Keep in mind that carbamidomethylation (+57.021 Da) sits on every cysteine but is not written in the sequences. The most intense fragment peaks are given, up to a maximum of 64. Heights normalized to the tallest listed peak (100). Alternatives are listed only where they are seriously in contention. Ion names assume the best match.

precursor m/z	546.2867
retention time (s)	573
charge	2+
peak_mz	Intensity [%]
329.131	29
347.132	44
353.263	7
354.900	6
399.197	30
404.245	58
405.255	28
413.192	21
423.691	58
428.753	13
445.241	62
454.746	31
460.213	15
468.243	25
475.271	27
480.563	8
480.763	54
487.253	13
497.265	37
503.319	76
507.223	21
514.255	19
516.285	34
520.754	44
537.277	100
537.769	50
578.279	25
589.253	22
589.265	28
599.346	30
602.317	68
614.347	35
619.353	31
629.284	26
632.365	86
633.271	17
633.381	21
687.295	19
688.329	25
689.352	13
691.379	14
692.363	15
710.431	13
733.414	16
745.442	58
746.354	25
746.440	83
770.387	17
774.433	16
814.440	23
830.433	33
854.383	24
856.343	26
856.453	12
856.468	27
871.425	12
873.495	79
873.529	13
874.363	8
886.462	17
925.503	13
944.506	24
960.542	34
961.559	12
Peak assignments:
- y3+, 404.245
- y4+, 503.319
- y5+, 632.365
- y6+, 745.442
- y7+, 873.495
- y8+, 960.542
- y8++, 480.763
- b3+, 347.132
- b4+, 460.213
- b5+, 589.265
- b6+, 688.329
- y5-H2O+, 614.347
- y7-NH3+, 856.468
- b3-H2O+, 329.131
- prec-H2O++, 537.277
- prec-NH3++, 537.769
Putative peptide: MSQLEVKEK
Assignment confidence: 0.99
Other possibilities: none
PTMs: none
Monoisotopic mass: 1090.5692 Da
Intensity explained: 41%
Backbone bonds with an ion: 6 of 8
Source protein: Desmoplakin (DSP, P15924)
Protein positions: 316-324

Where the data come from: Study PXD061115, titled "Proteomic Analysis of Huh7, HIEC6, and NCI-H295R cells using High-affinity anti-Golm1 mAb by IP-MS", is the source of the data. Organism(s): Homo sapiens. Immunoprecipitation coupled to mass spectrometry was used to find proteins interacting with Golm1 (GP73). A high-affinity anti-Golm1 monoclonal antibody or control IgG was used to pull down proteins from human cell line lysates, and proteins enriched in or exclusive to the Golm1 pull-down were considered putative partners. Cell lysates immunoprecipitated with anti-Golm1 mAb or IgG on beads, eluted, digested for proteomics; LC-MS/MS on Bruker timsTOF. Experimental condition: strain: HIEC-6; treatment: control IgG pull-down; extract: immunoprecipitation. The digest was prepared with trypsin. The data come from Bruker Daltonics timsTOF series.